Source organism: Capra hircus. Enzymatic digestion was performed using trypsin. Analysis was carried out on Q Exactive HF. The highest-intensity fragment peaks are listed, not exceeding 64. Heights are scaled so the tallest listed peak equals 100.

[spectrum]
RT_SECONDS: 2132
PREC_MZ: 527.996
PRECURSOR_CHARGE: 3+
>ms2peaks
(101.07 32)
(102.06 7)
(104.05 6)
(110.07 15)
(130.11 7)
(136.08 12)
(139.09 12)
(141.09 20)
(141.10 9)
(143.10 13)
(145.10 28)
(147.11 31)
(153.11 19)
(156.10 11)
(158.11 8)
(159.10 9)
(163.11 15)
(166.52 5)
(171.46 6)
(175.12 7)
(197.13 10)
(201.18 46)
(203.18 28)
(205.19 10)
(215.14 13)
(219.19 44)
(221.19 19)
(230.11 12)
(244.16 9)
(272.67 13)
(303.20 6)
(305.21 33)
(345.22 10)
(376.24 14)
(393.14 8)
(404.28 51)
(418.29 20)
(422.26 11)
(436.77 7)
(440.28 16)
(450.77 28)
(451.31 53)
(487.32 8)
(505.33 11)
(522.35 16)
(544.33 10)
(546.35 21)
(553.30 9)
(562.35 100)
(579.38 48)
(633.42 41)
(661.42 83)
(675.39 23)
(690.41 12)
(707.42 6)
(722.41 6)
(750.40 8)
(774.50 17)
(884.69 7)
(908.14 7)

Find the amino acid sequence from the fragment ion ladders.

A neutral mass of 1580.966 Da follows from the precursor at m/z 527.996 with charge 3+.

y ladder, starting at 19.018 for water plus a proton, read from the C-terminus:
y1 451.31: +432.29 = K(+304.21)
y2 522.35: +71.04 = A
y3 579.38: +57.03 = G
y4 707.42: +128.04 = Q
Remaining mass between the last y ion and MH+: 874.55 = an open gap

b series, read from the N-terminus, starting from a proton (1.007):
b1 404.28: +403.27 = V with the terminal +304.21
b2 505.33: +101.05 = T
b3 562.35: +57.02 = G
b4 661.42: +99.07 = V
b5 774.50: +113.08 = L/I

Joining the ladders at b 774.50 and y 707.42: 101.06 = T

The match is the peptide [+304.2054]-VTGVITQGAK[+304.2054]. Its calculated mass is 1580.971 Da. Caveat: nothing in these steps tells L from I.

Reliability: 0.99
Ion assignments: 101.07 imm Q | 305.21 whole tag | 404.28 b1 | 451.31 y1 | 505.33 b2 | 522.35 y2 | 544.33 b3-H2O | 562.35 b3 | 579.38 y3 | 633.42 a4 | 661.42 b4 | 690.41 y4-NH3 | 707.42 y4 | 774.50 b5